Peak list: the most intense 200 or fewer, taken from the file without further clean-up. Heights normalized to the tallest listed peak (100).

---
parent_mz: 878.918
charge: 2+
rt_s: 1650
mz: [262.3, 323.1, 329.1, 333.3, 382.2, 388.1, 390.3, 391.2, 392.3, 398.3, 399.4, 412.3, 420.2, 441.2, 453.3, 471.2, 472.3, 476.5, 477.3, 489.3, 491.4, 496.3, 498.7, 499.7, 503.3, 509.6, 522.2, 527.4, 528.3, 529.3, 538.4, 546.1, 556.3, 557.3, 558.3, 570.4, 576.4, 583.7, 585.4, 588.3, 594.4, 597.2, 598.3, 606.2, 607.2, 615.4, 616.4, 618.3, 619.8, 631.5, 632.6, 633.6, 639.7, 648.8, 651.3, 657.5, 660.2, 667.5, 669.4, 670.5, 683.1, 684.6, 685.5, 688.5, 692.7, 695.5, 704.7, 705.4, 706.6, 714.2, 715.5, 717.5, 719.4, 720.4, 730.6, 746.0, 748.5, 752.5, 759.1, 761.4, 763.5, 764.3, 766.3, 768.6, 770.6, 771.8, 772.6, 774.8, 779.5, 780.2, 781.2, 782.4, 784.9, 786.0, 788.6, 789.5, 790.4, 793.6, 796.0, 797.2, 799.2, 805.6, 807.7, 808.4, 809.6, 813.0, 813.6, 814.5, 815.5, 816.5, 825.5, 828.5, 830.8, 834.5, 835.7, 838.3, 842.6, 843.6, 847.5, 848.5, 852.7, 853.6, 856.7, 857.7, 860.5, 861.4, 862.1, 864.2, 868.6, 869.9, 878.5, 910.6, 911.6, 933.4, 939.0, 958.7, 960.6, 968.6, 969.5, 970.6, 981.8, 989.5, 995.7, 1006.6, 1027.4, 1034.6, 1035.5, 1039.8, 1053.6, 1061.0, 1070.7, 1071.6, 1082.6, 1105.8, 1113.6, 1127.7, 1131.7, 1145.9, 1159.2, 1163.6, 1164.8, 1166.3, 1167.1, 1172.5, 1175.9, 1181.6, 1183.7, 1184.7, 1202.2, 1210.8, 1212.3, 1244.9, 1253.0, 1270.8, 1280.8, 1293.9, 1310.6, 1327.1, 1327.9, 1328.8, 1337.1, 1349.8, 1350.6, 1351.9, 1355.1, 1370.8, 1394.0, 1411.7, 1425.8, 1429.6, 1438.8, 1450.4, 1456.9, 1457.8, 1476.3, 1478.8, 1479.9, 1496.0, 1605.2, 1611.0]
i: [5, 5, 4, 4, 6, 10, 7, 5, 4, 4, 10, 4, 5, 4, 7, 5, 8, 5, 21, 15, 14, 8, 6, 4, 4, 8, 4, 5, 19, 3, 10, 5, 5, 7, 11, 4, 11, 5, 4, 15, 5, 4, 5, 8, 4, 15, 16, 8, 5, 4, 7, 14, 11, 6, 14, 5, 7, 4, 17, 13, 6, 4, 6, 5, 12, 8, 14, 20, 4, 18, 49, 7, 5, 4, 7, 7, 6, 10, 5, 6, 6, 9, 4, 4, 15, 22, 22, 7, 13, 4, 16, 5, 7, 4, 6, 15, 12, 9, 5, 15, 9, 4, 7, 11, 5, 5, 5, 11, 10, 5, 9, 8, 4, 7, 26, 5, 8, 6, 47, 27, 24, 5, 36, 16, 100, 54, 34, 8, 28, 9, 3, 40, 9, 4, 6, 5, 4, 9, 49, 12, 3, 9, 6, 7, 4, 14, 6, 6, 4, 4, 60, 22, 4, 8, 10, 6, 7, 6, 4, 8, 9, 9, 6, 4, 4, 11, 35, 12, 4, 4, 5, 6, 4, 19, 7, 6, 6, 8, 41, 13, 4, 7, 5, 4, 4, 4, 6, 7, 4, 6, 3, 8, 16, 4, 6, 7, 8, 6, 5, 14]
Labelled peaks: 262.3 [y2] | 333.3 [y3] | 390.3 [y4] | 477.3 [y5] | 576.4 [y6] | 705.4 [y7] | 868.6 [y8] | 969.5 [y9] | 1070.7 [y10] | 1183.7 [y11] | 1270.8 [y12] | 1327.9 [y13] | 1456.9 [y14] | 788.6 [b9] | 1181.6 [b12] | 1280.8 [b13] | 1611.0 [b17] | 688.5 [y7-NH3] | 1053.6 [y10-NH3] | 1438.8 [y14-H2O] | 412.3 [b5-H2O] | 556.3 [b7-H2O] | 669.4 [b8-H2O] | 1034.6 [b11-H2O] | 1163.6 [b12-H2O] | 1349.8 [b14-H2O] | 770.6 [b9-H2O or y15-H2O²⁺] | 970.6 [y9 isotope] | 1035.5 [b11-H2O isotope] | 1071.6 [y10 isotope] | 1184.7 [y11 isotope] | 1328.8 [y13 isotope] | 1350.6 [b14-H2O isotope] | 1457.8 [y14 isotope]
Top hit: AAGTEGSLTTYEVSGADK
Certainty: high, 99%
Modified residues: none | Formula: C73H117N19O31 | Calculated monoisotopic mass: 1755.8163 Da | Matched intensity: 25% | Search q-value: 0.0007 | Precursor neutral mass: 1755.821 Da | Residues whose order the peaks leave open: A1-T4

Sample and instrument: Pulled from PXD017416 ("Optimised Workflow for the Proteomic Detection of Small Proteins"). Organism: Bacillus subtilis subsp. subtilis str. 168. Sample conditions: strain: 168 trp+; material: cells (intracellular proteins); extract: Lys-C digest; method: LTQ Orbitrap Elite, CID. Peptides were fragmented with CID. MS2 resolution: low (0.5 m/z tolerance).